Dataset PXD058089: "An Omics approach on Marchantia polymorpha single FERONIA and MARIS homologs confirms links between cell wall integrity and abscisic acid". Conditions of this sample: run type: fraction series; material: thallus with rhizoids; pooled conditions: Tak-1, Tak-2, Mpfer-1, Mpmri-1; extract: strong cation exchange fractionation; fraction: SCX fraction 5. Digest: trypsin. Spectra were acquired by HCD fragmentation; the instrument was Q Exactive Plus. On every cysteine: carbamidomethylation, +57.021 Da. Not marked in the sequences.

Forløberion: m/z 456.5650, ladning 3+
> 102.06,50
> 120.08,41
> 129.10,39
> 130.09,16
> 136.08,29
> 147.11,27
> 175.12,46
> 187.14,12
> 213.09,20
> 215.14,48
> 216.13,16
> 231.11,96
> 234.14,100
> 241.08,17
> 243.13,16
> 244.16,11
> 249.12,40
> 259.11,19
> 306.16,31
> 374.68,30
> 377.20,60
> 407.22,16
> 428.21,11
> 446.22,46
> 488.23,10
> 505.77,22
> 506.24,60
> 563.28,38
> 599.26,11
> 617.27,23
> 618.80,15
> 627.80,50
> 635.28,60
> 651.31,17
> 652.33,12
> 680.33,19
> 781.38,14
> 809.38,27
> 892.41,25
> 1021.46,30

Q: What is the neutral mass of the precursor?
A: The m/z less the proton mass (1.00728), all multiplied by 3, is 1366.673 Da.

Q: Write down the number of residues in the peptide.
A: Its length is 12 residues.

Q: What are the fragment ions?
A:
147.11 y(1)
234.14 y(2)
446.22 y(4)
505.77 y(9)++
563.28 y(10)++
627.80 y(11)++
243.13 b(2)
129.10 y(1)-H2O
130.09 y(1)-NH3
216.13 y(2)-H2O
428.21 y(4)-H2O
618.80 y(11)-H2O++
215.14 a(2)
102.06 imm. E

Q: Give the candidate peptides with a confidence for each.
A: IEDDRPPVPDSK, probability 0.99

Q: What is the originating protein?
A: Phytase-like domain-containing protein (AXG93_3472s1090, A0A176WNN9), residues 52 to 63.

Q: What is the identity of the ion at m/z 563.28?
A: m/z 563.28 is identified as y(10)++, representing the last 10 residues (DDRPPVPDSK), charge 2+.

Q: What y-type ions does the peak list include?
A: y1, y2, y4, y9, y10 and y11.